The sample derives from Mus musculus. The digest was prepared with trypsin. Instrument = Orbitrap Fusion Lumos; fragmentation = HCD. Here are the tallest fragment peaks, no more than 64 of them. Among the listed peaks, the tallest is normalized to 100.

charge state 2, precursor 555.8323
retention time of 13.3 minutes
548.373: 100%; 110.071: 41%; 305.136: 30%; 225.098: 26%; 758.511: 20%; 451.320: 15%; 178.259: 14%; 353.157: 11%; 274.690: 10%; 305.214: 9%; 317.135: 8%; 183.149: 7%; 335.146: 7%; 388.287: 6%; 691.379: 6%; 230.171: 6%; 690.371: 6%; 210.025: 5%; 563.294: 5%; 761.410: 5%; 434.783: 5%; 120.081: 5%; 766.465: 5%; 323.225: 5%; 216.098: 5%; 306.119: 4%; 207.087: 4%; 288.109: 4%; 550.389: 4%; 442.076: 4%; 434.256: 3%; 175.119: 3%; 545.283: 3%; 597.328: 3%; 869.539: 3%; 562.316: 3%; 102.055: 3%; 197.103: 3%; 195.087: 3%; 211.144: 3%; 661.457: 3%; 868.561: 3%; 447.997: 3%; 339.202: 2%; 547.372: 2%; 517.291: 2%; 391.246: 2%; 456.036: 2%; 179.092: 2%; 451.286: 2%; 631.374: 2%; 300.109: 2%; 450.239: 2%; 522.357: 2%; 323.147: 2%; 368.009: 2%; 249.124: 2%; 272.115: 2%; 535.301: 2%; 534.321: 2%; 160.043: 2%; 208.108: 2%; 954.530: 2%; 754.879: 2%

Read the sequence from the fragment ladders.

Precursor m/z = 555.8323, charge = 2+, neutral mass = 1109.650 Da.

y-ion series, C-terminus onward, starting at 19.018 (water plus a proton):
y1 451.320: +432.302 = K(+304.21)
y2 548.373: +97.053 = P
y3 661.457: +113.084 = L/I
y4 758.511: +97.054 = P
How far from the last y ion to MH+? 352.15 = a gap, not read here

The b-ion series, read from the N-terminus, with a start of 1.007 (one proton):
b2 225.098: +224.091 = a gap that could be H + S
b3 353.157: +128.059 = Q
b5 563.294: +210.137 = a gap that could be L/I + P
Subtract the last b ion from the whole peptide (MH+, less water): 529.35 = a gap that could be K(+304.21) + P

These singly charged ions give only part of the sequence: <224.091>QPLPK[+304.2071]. I and L are not distinguished.

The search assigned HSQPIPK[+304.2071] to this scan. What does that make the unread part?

224.091 Da is HS, whose residues add up to 224.091.
The whole peptide comes to 1109.652 Da, against 1109.650 measured.

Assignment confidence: confident
Annotated peaks:
451.32	y(1)
548.37	y(2)
661.46	y(3)
758.51	y(4)
225.10	b(2)
353.16	b(3)
563.29	b(5)
869.54	y(5)-NH3
207.09	b(2)-H2O
335.15	b(3)-H2O
545.28	b(5)-H2O
197.10	a(2)
535.30	a(5)
183.15	int. PI-CO
211.14	int. PI
216.10	int. SQ
339.20	int. QPI
110.07	H immonium
305.21	cleaved tag